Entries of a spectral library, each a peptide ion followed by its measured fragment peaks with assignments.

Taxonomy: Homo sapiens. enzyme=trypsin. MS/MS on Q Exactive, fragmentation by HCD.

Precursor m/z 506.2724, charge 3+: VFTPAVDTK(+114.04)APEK
101.071[69] / 110.072[462] / 115.051[151] / 120.081[999] "immonium F" / 129.103[520] "y1-H2O" / 130.087[239] "y1-NH3"
133.086[90] / 136.076[239] / 141.103[297] / 143.118[142] / 147.113[353] "y1" / 157.134[78]
159.113[62] / 166.053[82] / 169.086[179] / 169.097[296] / 171.113[151] / 173.129[117]
175.120[208] / 180.102[63] / 181.097[93] / 183.113[87] / 187.108[112] "y3^2+" / 187.144[64]
189.160[83] / 195.088[132] / 199.107[150] / 199.181[93] / 201.123[128] / 217.935[324]
219.150[606] "a2" / 221.128[66] / 226.119[76] / 227.103[72] / 228.134[72] / 229.107[107]
247.145[293] "b2" / 249.124[75] / 252.134[89] "internal-TPA-H2O" / 258.145[89] "y2-H2O" / 260.197[72] / 268.166[89] "internal-PAV"
270.145[136] "internal-TPA" / 271.140[133] / 273.133[122] / 276.156[84] "y2" / 288.203[70] / 290.160[114]
296.136[100] / 302.400[77] / 373.209[393] "y3" / 383.193[99] "internal-PAVD" / 412.885[72] / 413.717[85]
415.230[67] "internal-TK(+114.04)A" / 418.996[74] / 419.997[148] / 420.994[66] / 444.247[215] "y4" / 585.315[155] "y10^2+"
750.392[93] / 787.432[100] "y6" / 902.459[175] "y7" / 1001.527[95] "y8"
How sure: 99%